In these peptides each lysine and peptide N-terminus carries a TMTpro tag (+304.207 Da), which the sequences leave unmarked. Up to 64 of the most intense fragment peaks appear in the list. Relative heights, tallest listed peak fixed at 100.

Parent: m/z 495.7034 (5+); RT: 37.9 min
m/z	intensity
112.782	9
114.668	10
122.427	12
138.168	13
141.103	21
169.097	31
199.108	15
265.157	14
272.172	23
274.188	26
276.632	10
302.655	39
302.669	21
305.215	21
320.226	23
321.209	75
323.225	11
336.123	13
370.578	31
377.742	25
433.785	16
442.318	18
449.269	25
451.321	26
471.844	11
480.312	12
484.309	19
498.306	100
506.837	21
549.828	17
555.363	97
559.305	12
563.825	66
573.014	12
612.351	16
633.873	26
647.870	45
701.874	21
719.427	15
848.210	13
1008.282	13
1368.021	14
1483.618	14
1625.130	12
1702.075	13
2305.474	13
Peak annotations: 451.321 y(1) +K, 442.318 y(2)^2 +K, 506.837 y(3)^2 +E, 555.363 y(4)^2 +P, 370.578 y(4)^3, 433.785 b(2)^2 +KE, 498.306 b(3)^2 +E, 563.825 b(4)^2 +M, 612.351 b(5)^2 +P, 647.870 b(6)^2 +A, 305.215 cleaved tag
Sequences that fit:
* KEEMPAAPEKK (0.99)
Molecular formula: C86[13C]28H192N18[15N]8O30S
Theoretical neutral mass: 2473.4721 Da
Bonds covered: 9 of 10
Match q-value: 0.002
Protein: Neurofilament heavy polypeptide (Nefh, P19246)
Protein positions: 1011-1021
Organism: Mus musculus
Order taken from the database: K1-E2

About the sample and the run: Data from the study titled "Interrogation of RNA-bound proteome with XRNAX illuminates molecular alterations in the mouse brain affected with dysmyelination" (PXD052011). Sample: Mus musculus. Conditions of this sample: material: whole brain. The proteins had been digested by trypsin. Which instrument and fragmentation? Q Exactive HF-X and HCD.